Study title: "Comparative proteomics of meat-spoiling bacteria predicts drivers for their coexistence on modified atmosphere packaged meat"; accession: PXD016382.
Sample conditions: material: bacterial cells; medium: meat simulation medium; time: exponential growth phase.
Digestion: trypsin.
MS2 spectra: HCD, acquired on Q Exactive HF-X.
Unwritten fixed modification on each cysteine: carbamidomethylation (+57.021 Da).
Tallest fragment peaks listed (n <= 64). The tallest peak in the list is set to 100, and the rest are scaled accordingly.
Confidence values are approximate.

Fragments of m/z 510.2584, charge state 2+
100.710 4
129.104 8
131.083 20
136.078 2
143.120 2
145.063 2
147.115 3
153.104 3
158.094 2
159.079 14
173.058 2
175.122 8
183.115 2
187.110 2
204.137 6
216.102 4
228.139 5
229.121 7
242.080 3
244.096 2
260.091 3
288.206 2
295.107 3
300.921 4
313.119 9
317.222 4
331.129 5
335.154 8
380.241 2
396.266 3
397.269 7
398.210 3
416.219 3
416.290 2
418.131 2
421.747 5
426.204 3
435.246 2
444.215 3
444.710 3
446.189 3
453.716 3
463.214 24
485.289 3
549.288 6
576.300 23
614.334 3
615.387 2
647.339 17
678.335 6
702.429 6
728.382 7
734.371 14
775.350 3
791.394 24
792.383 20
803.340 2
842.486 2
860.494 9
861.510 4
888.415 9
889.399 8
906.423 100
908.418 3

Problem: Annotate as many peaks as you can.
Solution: 131.08 is SA-CO internal, 145.06 is GS internal, 158.09 is y1-NH3+, 159.08 is SA internal, 173.06 is N[+0.9840]G internal, 175.12 is y1+, 216.10 is GSA internal, 229.12 is b2+, 242.08 is N[+0.9840]GS-H2O internal, 260.09 is N[+0.9840]GS internal, 331.13 is N[+0.9840]GSA internal, 335.15 is y2+, 416.22 is a5+, 426.20 is b5-H2O+, 444.22 is b5+, 444.71 is y8-H2O++, 446.19 is y3-NH3+, 453.72 is y8++, 463.21 is y3+, 576.30 is y4+, 647.34 is y5+, 734.37 is y6+, 791.39 is y7+, 888.42 is y8-H2O+, 889.40 is y8-NH3+, 906.42 is y8+

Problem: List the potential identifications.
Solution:
- IN[+0.9840]GSAIQCR [strong, 95%]